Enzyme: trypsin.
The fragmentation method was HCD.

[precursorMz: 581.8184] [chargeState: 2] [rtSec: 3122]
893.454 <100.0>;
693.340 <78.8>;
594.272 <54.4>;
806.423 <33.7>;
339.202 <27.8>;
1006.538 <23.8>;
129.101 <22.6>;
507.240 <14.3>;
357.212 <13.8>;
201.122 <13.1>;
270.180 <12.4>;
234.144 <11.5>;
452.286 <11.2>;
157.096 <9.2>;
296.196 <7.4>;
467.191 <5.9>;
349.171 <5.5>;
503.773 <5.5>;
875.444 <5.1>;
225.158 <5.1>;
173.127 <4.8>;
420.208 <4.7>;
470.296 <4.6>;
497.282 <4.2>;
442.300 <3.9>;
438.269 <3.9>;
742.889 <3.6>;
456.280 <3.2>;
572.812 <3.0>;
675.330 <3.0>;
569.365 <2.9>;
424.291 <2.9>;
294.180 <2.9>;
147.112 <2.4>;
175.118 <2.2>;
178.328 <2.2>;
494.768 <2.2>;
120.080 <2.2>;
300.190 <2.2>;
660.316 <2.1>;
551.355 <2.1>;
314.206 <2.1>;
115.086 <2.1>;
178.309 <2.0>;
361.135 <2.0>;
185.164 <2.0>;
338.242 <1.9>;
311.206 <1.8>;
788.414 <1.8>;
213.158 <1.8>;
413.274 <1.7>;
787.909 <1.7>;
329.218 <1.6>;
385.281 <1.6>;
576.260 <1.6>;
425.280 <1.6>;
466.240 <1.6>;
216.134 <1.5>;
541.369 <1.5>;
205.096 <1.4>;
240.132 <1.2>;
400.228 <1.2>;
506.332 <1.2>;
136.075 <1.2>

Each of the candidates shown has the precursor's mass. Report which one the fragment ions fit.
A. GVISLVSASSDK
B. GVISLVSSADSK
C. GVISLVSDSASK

The peptide is GVISLVSSADSK (B).

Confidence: 99%
Fragment annotation: [(129.101, "a2"), (147.112, "y1"), (157.096, "b2"), (173.127, "internal-IS-CO"), (185.164, "internal-VI-CO"), (201.122, "internal-IS"), (213.158, "internal-VI"), (216.134, "y2-H2O"), (234.144, "y2"), (270.180, "b3"), (296.196, "internal-ISL-H2O"), (300.190, "internal-VIS"), (314.206, "internal-ISL"), (329.218, "a4"), (339.202, "b4-H2O"), (349.171, "y3"), (357.212, "b4"), (361.135, "internal-SSAD"), (413.274, "internal-VISL"), (420.208, "y4"), (442.300, "a5"), (452.286, "b5-H2O"), (470.296, "b5"), (494.768, "y10-H2O²⁺"), (503.773, "y10²⁺"), (507.240, "y5"), (541.369, "a6"), (551.355, "b6-H2O"), (569.365, "b6"), (572.812, "precursor-H2O²⁺"), (576.260, "y6-H2O"), (594.272, "y6"), (675.330, "y7-H2O"), (693.340, "y7"), (788.414, "y8-H2O"), (806.423, "y8"), (875.444, "y9-H2O"), (893.454, "y9"), (1006.538, "y10")]